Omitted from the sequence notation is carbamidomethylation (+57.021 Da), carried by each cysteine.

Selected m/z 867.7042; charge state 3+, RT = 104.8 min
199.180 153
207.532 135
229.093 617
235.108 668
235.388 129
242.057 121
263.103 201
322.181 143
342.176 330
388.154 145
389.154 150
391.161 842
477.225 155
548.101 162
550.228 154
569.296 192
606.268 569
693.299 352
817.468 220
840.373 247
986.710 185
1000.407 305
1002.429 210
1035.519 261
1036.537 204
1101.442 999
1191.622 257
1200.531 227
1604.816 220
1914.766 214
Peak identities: 477.225 (y4) | 606.268 (y5 +E) | 693.299 (y6 +S) | 840.373 (y7 +F) | 1000.407 (y8 +C) | 1101.442 (y9 +T) | 1200.531 (y10 +V) | 263.103 (b2 +DF) | 391.161 (b3 +Q) | 389.154 (y3-NH3) | 235.108 (a2)
Possible identities:
1. DFQVSSSYNSANTVTCFSEAACR [0.90]
Formula: C107H161N31O41S2; Theoretical neutral mass: 2600.0908 Da; Mass error: +0.0 ppm; Bond coverage: 9 of 22; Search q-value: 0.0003; Residues whose order the peaks leave open: D1-F2, V4-T13, A20-R23

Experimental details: Sample conditions: organism: Helicobacter pylori. Digestion was done with trypsin.